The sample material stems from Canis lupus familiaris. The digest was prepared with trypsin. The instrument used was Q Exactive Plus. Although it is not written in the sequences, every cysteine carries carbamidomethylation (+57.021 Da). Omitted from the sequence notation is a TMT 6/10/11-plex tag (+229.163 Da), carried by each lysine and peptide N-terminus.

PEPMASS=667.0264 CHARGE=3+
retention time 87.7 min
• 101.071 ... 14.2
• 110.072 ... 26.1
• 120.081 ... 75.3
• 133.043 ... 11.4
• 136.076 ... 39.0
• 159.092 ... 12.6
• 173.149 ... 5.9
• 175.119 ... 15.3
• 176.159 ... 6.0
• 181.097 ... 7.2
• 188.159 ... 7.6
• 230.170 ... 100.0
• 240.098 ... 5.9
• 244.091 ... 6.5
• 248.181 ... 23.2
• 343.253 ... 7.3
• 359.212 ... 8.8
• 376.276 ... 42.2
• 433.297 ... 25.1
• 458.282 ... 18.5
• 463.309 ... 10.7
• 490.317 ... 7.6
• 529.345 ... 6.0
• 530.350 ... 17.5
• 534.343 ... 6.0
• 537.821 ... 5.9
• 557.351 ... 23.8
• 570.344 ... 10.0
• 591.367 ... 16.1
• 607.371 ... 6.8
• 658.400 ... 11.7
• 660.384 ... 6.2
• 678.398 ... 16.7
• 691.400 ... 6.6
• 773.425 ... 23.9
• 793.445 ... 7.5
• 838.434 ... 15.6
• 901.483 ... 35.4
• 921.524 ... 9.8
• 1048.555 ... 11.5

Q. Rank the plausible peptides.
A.
1. EVVTDQFLCSGTGK (firm)

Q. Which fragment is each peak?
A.
- y1, 376.276
- y2, 433.297
- y3, 534.343
- y4, 591.367
- y5, 678.398
- y6, 838.434
- b1, 359.212
- b2, 458.282
- b3, 557.351
- b4, 658.400
- b5, 773.425
- b6, 901.483
- b7, 1048.555
- y5-18, 660.384
- DQ internal, 244.091
- immonium Q, 101.071
- immonium F, 120.081
- immonium C(cam), 133.043
- tag ion, 230.170

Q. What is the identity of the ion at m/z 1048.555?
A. For m/z 1048.555, the assignment is b7: the first 7 residues (EVVTDQF), charge 1+.

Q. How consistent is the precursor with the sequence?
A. The deviation from the calculated m/z of 667.0239 is +3.8 ppm.

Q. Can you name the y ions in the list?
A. y1, y2, y3, y4, y5 and y6.

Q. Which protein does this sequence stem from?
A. Complement C2 (C2, A0A8I3NQQ5), residues 692 to 705.